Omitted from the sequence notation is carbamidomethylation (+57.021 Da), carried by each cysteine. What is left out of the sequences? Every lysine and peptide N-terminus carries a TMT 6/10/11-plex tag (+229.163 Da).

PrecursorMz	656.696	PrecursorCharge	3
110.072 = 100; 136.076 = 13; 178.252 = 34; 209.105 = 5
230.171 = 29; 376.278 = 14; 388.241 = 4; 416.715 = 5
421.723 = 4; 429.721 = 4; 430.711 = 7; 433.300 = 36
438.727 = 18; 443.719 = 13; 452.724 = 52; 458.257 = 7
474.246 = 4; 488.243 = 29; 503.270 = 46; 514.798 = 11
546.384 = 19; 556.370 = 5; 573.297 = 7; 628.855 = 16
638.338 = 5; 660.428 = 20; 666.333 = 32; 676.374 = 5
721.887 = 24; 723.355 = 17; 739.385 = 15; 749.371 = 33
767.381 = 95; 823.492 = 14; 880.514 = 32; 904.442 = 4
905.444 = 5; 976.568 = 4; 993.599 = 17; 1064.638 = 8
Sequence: SADYTHALGYNLGK (confidence 0.99)
Calculated mass: 1967.0518 Da | Share of listed intensity explained: 80% | Bonds covered: 12 of 13 | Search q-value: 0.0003 | Protein's organism: Desulfitobacterium hafniense | Precursor neutral mass: 1967.066 Da | Order not shown by the fragments: S1-A2
Assignments:
imm H 110.07
b_5 767.38
b_6++ 452.72
b_3 503.27
y_2 433.30
b_5-H2O 749.37
b_4 666.33
y_6 880.51
tag ion 230.17
b_7++ 488.24
y_4 660.43
y_3 546.38
y_7 993.60
a_5 739.39
y_1 376.28
y_5 823.49
imm Y 136.08
b_6-H2O++ 443.72
y_8 1064.64
b_9++ 573.30
int. HA 209.11
a_4 638.34
y_7-NH3 976.57
b_6 904.44
b_2 388.24

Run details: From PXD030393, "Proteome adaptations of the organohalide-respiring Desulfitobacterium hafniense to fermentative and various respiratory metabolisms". Source organism: Desulfitobacterium hafniense DCB-2. Conditions of this sample: strain: DCB-2; material: cells; extract: OFF-Gel peptide fraction; fraction: 09. The digest was prepared with trypsin. Setup: Orbitrap Fusion Lumos, HCD.